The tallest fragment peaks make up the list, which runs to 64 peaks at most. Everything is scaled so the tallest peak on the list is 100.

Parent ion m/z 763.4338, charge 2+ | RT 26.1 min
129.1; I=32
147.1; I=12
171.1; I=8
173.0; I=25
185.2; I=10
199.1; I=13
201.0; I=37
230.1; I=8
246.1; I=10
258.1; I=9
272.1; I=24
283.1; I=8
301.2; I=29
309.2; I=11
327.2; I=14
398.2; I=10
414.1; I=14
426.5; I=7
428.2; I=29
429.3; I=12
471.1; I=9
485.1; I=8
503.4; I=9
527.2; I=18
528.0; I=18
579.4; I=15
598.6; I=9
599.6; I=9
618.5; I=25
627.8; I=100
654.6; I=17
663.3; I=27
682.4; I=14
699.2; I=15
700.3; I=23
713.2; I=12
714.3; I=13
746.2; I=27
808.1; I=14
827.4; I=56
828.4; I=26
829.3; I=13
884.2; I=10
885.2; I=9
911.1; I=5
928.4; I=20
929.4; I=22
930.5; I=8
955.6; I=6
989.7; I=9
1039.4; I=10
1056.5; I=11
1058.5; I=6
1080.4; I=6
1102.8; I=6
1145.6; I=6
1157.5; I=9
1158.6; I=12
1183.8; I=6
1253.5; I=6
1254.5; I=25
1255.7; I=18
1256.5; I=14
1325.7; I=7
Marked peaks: {"y1-H2O": 129.1, "y1": 147.1, "a2": 173.0, "b2": 201.0, "b3": 272.1, "y3-H2O": 283.1, "y3": 301.2, "y8²⁺": 414.1, "y11²⁺": 579.4, "y12²⁺": 627.8, "y13²⁺": 663.3, "b7": 699.2, "y8": 827.4, "y8+i": 828.4, "y9": 928.4, "y10-NH3": 1039.4, "y10": 1056.5, "b11-NH3": 1080.4, "y11": 1157.5, "y12": 1254.5, "y12+i": 1255.7, "y13": 1325.7}
Proposed peptides:
1. SLAPTQTPLSTKPGK [0.99]
Modified residues: none | Precursor mass error: +1.2 ppm | Bonds covered: 8 of 14 | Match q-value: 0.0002 | Residues the ladder does not order: S1-L2, P8-K12, P13-G14

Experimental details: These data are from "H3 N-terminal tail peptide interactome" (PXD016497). The biological material was derived from Xenopus laevis. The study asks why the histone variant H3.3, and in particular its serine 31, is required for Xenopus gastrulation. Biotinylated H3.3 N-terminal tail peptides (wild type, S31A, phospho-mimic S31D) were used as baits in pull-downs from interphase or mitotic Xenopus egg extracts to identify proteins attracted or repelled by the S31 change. Recorded for this sample: material: egg extract; extract: biotinylated H3.3 N-terminal tail peptide pull-down, streptavidin beads. Digestion protease: trypsin. Acquisition: HCD on Orbitrap Fusion. MS2 resolution: low (0.5 m/z tolerance).